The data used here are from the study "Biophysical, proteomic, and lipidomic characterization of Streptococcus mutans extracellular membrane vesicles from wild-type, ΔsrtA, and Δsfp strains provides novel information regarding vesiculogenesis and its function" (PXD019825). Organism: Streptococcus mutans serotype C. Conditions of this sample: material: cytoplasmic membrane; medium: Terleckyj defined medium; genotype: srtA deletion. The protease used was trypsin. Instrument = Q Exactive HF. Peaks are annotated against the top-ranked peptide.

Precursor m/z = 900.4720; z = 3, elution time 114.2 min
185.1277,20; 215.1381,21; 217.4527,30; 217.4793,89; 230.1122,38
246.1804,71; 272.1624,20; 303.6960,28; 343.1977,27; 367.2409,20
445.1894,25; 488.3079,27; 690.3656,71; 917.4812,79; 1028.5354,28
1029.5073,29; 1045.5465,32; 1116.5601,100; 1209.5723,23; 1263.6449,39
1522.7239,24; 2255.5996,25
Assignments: 246.1804 [y2 +VK]; 488.3079 [y4 +EI]; 690.3656 [y6 +SD]; 917.4812 [y8 +NI]; 1045.5465 [y9 +Q]; 1263.6449 [y11 +FA]; 1028.5354 [y9-NH3]; 367.2409 [b4-H2O]; 215.1381 [int IT]; 230.1122 [int TQ]; 343.1977 [int ITQ]; 445.1894 [int ISDE]
Peptide candidates:
#1 LGITQIVVTHDMQFAQNISDEIVK (90%)
Mods: none | Theoretical neutral mass: 2698.4000 Da | Error: -2.2 ppm | Share of listed intensity explained: 55% | Cleavages seen: 6 of 23 | From protein: Amino acid ABC transporter ATP-binding protein (IGS65_002405, A0AAX1K3Q5) | Protein's organism: Streptococcus mutans | Neutral mass: 2698.394 Da